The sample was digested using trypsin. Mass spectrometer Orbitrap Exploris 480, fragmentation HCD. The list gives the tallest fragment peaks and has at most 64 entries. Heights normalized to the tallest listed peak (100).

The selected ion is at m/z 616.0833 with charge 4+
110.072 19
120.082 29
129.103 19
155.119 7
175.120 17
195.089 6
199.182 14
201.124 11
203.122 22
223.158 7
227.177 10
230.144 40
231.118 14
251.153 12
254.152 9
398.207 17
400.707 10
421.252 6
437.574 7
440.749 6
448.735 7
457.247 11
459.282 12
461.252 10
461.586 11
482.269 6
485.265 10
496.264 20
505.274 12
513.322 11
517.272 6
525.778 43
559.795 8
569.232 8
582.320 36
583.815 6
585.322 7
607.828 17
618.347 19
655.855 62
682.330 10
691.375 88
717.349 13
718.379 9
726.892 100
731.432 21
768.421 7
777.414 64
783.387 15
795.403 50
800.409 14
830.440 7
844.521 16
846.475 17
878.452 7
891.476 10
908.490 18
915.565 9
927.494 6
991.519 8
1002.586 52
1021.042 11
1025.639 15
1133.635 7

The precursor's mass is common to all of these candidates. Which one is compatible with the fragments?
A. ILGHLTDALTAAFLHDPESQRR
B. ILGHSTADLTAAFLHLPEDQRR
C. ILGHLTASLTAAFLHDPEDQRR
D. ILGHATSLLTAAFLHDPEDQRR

B = ILGHSTADLTAAFLHLPEDQRR. In terms of matched b and y ions, the counts are 6 for A, 21 for B, 9 for C and 9 for D.

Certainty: 99%
Fragment annotation: [(110.072, "imm(H)"), (120.082, "imm(F)"), (175.120, "y1"), (195.089, "internal GH"), (199.182, "a2"), (223.158, "internal LH-CO"), (227.177, "b2"), (230.144, "y3++"), (251.153, "internal LH"), (398.207, "b8++"), (400.707, "y6++"), (437.574, "y10+++"), (448.735, "y7-NH3++"), (457.247, "y7++"), (459.282, "y3"), (461.252, "y11+++"), (461.586, "y11+++ M+1"), (496.264, "b10-H2O++"), (505.274, "b10++"), (517.272, "y8-NH3++"), (525.778, "y8++"), (582.320, "y9++"), (655.855, "y10++"), (691.375, "y11++"), (718.379, "y12-NH3++"), (726.892, "y12++"), (768.421, "y13-H2O++"), (777.414, "y13++"), (783.387, "y6-NH3"), (795.403, "b8"), (800.409, "y6"), (891.476, "y15++"), (908.490, "b9"), (991.519, "b10-H2O"), (1021.042, "y18++")]